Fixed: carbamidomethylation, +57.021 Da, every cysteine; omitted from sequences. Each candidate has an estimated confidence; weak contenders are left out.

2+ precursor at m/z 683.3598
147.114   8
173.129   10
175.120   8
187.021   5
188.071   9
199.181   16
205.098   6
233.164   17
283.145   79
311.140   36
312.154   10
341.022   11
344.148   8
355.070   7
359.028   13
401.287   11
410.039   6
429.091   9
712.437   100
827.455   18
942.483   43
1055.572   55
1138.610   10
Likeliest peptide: YFIDDPVDIIR (0.99)
PTMs: none
Precursor mass error: +5.4 ppm
Matched intensity: 74%
Neutral mass: 1364.705 Da
Annotated peaks: y1 at 175.120, a2 at 283.145, b2 at 311.140, internal DPV at 312.154, internal IDD at 344.148, y3 at 401.287, y6 at 712.437, y7 at 827.455, y8 at 942.483, y9 at 1055.572

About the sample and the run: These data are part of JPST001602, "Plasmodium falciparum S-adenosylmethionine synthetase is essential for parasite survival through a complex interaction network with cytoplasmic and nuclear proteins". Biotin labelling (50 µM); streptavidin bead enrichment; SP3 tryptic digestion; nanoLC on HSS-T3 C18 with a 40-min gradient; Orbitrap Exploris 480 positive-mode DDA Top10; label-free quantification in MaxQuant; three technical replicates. Conditions of this sample: organism: Plasmodium falciparum; strain: NF54; extract: streptavidin pull-down of biotinylated proteins; method: nanoLC-MS/MS Orbitrap Exploris 480 DDA positive mode. The peptides result from digestion with trypsin. Peptides were fragmented with HCD.